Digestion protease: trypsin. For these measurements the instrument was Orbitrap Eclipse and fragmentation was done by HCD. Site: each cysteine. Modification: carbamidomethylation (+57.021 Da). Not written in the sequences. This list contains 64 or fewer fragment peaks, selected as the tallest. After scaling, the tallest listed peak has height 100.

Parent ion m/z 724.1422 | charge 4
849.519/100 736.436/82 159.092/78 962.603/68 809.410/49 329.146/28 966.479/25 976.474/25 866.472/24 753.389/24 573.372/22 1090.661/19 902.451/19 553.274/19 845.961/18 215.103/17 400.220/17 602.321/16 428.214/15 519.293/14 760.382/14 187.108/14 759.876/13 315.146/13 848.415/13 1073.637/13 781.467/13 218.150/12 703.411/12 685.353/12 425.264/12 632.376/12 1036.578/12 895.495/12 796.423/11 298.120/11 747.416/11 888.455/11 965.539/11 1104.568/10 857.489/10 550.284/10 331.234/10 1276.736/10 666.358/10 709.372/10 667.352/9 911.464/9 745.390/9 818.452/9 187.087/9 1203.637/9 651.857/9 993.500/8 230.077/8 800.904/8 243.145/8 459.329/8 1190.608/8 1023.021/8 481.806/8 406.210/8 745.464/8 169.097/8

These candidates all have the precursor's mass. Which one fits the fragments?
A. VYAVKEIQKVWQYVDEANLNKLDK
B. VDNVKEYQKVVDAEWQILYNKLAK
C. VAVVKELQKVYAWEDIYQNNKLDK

B fits best.

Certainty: confident
Fragment ions: {"imm(W)": 159.092, "a2": 187.108, "b2": 215.103, "y2": 218.150, "internal DN": 230.077, "internal NK": 243.145, "internal WQ": 315.146, "b3": 329.146, "y3": 331.234, "a4": 400.220, "internal YNK": 406.210, "y7++": 425.264, "b4": 428.214, "y4": 459.329, "y8++": 481.806, "internal YQKV": 519.293, "y5": 573.372, "b10++": 602.321, "b11++": 651.857, "b6": 685.353, "b12++": 709.372, "y6": 736.436, "y13++": 796.423, "b14-NH3++": 800.904, "b14++": 809.410, "y14++": 845.961, "b7": 848.415, "y7": 849.519, "y15++": 895.495, "b15++": 902.451, "y8": 962.603, "b16++": 966.479, "b8": 976.474, "b17++": 1023.021, "y9-NH3": 1073.637, "y9": 1090.661, "b9": 1104.568, "b10": 1203.637, "y10": 1276.736}